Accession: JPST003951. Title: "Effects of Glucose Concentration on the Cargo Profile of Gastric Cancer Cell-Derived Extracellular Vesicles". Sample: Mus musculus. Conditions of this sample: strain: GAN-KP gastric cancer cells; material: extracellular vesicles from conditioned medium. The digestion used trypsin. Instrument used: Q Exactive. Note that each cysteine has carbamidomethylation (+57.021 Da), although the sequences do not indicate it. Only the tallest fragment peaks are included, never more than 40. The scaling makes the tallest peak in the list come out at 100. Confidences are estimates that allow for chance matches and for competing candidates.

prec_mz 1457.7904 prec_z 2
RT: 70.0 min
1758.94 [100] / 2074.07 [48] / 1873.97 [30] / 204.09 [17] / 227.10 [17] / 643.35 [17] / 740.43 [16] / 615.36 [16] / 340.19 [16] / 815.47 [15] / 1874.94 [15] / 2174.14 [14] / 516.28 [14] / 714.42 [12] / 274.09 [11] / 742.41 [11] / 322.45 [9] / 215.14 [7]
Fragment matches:
615.36 y6
815.47 y8
1758.94 y16
1873.97 y17
2074.07 y19
742.41 b7
714.42 a7
227.10 int(PE)
340.19 int(PEL)
Peptide call: VVFGPELVSLDPEEQFTVLSLSAGRPK (0.60)
Neutral mass: 2913.566 Da